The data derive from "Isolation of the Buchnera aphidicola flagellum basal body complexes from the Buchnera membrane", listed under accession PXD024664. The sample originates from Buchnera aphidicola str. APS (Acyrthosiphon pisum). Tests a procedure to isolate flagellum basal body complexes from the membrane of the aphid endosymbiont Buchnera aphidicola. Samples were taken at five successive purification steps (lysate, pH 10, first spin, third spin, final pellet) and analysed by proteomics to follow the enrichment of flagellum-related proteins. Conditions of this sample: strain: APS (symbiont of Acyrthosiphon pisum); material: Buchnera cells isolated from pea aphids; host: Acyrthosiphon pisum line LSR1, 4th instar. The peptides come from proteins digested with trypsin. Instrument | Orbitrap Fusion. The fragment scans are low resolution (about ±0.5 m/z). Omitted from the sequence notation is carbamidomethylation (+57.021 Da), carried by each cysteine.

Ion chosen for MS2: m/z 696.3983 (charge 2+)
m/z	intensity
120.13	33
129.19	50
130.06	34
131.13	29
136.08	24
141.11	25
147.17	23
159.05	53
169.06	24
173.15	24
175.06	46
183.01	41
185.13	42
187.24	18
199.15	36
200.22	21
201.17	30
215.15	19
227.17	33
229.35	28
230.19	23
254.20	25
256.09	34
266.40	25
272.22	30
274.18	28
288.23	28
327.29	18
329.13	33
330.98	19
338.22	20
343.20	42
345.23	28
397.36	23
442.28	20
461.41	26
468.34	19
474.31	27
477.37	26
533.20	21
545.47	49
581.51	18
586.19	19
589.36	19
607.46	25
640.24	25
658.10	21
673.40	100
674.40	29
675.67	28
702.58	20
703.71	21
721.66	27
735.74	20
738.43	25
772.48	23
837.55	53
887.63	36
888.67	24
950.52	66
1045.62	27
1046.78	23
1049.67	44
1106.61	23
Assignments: 147.17 = y_1 +K, 477.37 = y_4 +SKD, 738.43 = y_6 +NF, 837.55 = y_7 +V, 950.52 = y_8 +I, 1049.67 = y_9 +V, 201.17 = b_2 +LS, 272.22 = b_3 +A, 343.20 = b_4 +A, 442.28 = b_5 +V, 129.19 = y_1-H2O, 254.20 = b_3-H2O, 173.15 = a_2, 120.13 = imm F
Peptide matches:
* LSAAVIVNFSKDK, probability 99%
Elemental formula: C63H106N16O19 | Precursor mass error: +0.0 ppm | Explained intensity: 26% | Bond coverage: 8 of 12 | Protein match: Flagellar M-ring protein (fliF, P57175) | Observed mass: 1390.782 Da | Order not shown by the fragments: L1-S2, N8-F9, S10-D12